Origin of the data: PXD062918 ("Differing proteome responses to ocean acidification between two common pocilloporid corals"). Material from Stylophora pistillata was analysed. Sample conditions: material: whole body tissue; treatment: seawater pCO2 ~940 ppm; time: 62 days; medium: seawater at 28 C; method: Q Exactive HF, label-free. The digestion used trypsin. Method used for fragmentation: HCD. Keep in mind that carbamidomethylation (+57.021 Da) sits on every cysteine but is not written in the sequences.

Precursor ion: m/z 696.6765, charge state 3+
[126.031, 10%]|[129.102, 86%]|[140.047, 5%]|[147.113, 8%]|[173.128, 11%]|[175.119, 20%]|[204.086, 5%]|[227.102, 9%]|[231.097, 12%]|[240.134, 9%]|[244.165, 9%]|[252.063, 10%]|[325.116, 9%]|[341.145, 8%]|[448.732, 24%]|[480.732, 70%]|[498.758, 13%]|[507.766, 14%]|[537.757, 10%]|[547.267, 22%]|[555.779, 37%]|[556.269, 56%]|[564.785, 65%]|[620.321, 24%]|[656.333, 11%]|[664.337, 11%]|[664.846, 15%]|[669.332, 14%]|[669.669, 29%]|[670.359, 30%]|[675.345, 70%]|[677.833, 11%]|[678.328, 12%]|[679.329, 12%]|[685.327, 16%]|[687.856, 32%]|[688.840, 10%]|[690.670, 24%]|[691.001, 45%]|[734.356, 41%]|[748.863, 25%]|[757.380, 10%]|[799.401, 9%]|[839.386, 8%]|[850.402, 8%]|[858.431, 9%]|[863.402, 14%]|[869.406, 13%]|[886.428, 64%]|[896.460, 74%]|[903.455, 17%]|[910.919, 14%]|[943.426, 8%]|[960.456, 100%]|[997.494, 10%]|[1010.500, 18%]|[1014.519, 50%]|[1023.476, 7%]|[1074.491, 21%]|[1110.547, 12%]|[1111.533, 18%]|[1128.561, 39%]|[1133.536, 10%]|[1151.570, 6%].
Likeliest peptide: QLREETEKNPENGQIM(ox)R (high)
Modified residues: oxidation on M16
Chemical formula: C84H142N28O32S
Monoisotopic mass: 2087.0066 Da
Mass error: +0.5 ppm
Cleavages seen: 9 of 16
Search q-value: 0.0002
Protein: Protein MIX23 (ccdc58, A0A2B4SWV2)
Protein's organism: Stylophora pistillata
Explained peaks: 175.12 y1, 227.10 int(PE), 231.10 int(ET), 341.15 int(NPE), 448.73 y8-CH4SO^2+, 480.73 y8^2+, 498.76 b8-H2O^2+, 507.77 b8^2+, 537.76 y9^2+, 555.78 b9-H2O^2+, 556.27 b9-NH3^2+, 564.79 b9^2+, 620.32 y5, 656.33 b5, 670.36 y6-CH4SO, 675.35 p-CH4SO^3+, 677.83 b11^2+, 690.67 p-H2O^3+, 691.00 p-NH3^3+, 734.36 y6, 757.38 b6, 799.40 y7-CH4SO, 858.43 a7, 863.40 y7, 869.41 b7-NH3, 886.43 b7, 896.46 y8-CH4SO, 943.43 y8-NH3, 960.46 y8, 997.49 b8-NH3, 1010.50 y9-CH4SO, 1014.52 b8, 1074.49 y9, 1110.55 b9-H2O, 1111.53 b9-NH3, 1128.56 b9